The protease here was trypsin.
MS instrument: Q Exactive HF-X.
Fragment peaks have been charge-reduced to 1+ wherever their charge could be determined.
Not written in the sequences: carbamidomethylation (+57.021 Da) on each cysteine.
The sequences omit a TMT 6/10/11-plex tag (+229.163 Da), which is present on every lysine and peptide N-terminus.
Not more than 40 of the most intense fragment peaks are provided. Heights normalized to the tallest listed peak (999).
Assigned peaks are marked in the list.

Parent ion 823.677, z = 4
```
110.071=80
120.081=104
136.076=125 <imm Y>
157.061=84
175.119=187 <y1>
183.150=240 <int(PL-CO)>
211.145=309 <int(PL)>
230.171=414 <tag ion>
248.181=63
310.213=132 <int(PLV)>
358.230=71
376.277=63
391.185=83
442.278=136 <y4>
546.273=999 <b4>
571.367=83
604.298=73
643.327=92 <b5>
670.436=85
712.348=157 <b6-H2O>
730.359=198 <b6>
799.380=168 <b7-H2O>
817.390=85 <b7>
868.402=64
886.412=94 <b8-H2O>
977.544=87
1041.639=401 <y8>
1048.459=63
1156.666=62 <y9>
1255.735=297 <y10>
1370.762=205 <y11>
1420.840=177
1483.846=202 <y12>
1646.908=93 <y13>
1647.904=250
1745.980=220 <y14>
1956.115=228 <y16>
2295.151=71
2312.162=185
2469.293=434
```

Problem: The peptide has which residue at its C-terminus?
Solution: R = arginine.

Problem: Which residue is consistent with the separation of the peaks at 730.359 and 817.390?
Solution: Here the gap is 87.031, a match for serine (S) with its residue mass of 87.032.

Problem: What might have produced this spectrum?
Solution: GSGDPSSSSSSGNPLVYLDVDANGKPLGR
ID confidence: confident

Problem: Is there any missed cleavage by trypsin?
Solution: There are none.

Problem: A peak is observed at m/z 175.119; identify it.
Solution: That peak, m/z 175.119, is y1: the last residue (R), charge 1+.